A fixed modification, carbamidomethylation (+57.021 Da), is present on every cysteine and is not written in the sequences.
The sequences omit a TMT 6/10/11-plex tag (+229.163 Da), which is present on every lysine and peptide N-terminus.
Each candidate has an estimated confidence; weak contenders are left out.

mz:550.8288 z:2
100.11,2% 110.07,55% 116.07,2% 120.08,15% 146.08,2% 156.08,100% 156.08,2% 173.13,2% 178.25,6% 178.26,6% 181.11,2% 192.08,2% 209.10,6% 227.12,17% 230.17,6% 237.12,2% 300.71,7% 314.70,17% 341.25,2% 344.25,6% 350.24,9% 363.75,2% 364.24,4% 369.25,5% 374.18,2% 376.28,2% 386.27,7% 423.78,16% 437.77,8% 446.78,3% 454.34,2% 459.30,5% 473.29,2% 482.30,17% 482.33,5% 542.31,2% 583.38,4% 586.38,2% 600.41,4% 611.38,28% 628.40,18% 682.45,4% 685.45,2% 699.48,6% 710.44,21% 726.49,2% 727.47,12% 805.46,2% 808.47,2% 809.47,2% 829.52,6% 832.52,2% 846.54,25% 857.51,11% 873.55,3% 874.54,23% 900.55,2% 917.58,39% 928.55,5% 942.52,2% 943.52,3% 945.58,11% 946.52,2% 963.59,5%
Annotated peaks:
- y1, 156.08
- y2, 227.12
- y3, 374.18
- b1, 386.27
- b3, 628.40
- b4, 727.47
- b4 2+, 364.24
- b5, 874.54
- b5 2+, 437.77
- b6, 945.58
- b6 2+, 473.29
- y2-H2O, 209.10
- b2-NH3, 482.33
- b3-NH3, 611.38
- b4-NH3, 710.44
- b5-NH3, 857.51
- b6-NH3, 928.55
- a3, 600.41
- a4, 699.48
- a5, 846.54
- a6, 917.58
- parent-NH3 2+, 542.31
- H immonium, 110.07
- F immonium, 120.08
- whole tag, 230.17
Hits:
- RLEVFAH: 95%
Calculated mass: 1099.6341 Da
Precursor error: +8.1 ppm
Intensity explained: 72%
Backbone bonds with an ion: 5 of 6
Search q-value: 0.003
Protein: Dihydropteroate synthase DHPS (Dhaf_1108, B8FZU4)
Residues: 136-142
Taxon: Desulfitobacterium hafniense
Residues the ladder does not order: L2-E3

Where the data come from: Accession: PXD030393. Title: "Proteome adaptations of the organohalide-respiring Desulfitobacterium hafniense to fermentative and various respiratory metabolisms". Taxonomy: Desulfitobacterium hafniense DCB-2. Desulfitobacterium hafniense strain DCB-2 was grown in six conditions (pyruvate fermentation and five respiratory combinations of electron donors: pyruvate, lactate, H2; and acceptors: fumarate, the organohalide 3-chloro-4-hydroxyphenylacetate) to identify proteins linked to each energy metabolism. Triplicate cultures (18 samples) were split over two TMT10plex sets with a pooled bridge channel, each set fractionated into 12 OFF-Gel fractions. The sample: strain: DCB-2; material: cells; extract: OFF-Gel peptide fraction; fraction: 10. Proteins were digested with trypsin. Instrument: Orbitrap Fusion Lumos (fragmentation by HCD).